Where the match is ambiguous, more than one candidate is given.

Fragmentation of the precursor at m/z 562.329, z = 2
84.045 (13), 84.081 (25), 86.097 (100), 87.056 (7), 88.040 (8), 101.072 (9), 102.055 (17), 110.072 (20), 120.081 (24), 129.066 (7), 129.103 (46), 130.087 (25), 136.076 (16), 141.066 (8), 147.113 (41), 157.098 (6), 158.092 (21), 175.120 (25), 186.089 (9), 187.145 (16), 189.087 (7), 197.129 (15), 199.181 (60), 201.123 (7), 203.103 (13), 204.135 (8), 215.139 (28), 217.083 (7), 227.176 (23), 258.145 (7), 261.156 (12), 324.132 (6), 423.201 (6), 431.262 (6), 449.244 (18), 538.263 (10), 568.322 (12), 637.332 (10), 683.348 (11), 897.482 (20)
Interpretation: LLTLDHAVNK
How sure: 99%
Could also be: n/a
Elemental formula: C50H86N14O15; Monoisotopic mass: 1122.6397 Da; Intensity explained: 69%; Species: Caenorhabditis elegans; Neutral mass: 1122.643 Da
Peaks accounted for:
84.045 13 ?
84.081 25 imm K-NH3
86.097 100 imm L/I
87.056 7 imm N
88.040 8 imm D
101.072 9 ?
102.055 17 ?
110.072 20 imm H
120.081 24 ?
129.066 7 ?
129.103 46 y1-H2O
130.087 25 y1-NH3
136.076 16 ?
141.066 8 ?
147.113 41 y1
157.098 6 ?
158.092 21 ?
175.120 25 ?
186.089 9 ?
187.145 16 int(LT-CO)
189.087 7 ?
197.129 15 int(LT-H2O)
199.181 60 a2
201.123 7 ?
203.103 13 ?
204.135 8 ?
215.139 28 int(LT)
217.083 7 ?
227.176 23 b2
258.145 7 ?
261.156 12 y2
324.132 6 int(DHA)
423.201 6 int(DHAV)
431.262 6 y4
449.244 18 y8²⁺
538.263 10 ?
568.322 12 y5
637.332 10 ?
683.348 11 y6
897.482 20 y8

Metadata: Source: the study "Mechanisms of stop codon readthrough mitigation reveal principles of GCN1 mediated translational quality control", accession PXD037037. The study's record names Caenorhabditis elegans and Homo sapiens. Protease for the digest: trypsin. Instrument: Q Exactive HF; fragmentation: HCD.